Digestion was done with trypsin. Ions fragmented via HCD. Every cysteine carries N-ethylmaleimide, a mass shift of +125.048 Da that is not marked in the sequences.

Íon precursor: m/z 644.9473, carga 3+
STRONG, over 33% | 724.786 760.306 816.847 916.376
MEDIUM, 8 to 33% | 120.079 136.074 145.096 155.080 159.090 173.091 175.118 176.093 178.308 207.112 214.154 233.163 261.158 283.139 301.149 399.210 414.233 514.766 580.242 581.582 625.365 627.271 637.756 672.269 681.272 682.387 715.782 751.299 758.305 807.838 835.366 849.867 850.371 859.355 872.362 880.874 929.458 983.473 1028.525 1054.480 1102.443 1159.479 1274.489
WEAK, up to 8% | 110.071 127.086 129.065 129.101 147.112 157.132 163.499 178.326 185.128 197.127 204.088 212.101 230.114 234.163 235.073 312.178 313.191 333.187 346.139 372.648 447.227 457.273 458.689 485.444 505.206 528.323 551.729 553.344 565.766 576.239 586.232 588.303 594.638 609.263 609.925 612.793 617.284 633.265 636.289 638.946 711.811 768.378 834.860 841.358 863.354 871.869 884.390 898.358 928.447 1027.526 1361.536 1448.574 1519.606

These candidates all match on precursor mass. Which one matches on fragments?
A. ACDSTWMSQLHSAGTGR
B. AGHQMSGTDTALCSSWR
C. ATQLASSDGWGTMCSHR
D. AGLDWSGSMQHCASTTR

C, that is, ATQLASSDGWGTMCSHR. b and y ions matched: 2 for A, 2 for B, 25 for C and 4 for D.

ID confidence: confident, 99%
Peak assignments: 110.071 is imm(H), 145.096 is a2+, 155.080 is b2-H2O+, 157.132 is int. LA-CO, 159.090 is imm(W), 173.091 is b2+, 175.118 is y1+, 185.128 is int. LA, 212.101 is int. TQ-H2O, 230.114 is int. TQ, 283.139 is b3-H2O+, 301.149 is b3+, 312.178 is y2+, 399.210 is y3+, 414.233 is b4+, 458.689 is y7++, 551.729 is y8++, 580.242 is y9++, 609.263 is y4-H2O+, 627.271 is y4+, 637.756 is y10++, 638.946 is precursor-H2O+++, 672.269 is y11-H2O++, 681.272 is y11++, 715.782 is y12-H2O++, 724.786 is y12++, 751.299 is y13-H2O++, 758.305 is y5+, 760.306 is y13++, 807.838 is y14-H2O++, 816.847 is y14++, 859.355 is y6+, 871.869 is y15-H2O++, 872.362 is y15-NH3++, 880.874 is y15++, 898.358 is y7-H2O+, 916.376 is y7+, 1102.443 is y8+, 1159.479 is y9+, 1274.489 is y10+, 1361.536 is y11+, 1448.574 is y12+, 1519.606 is y13+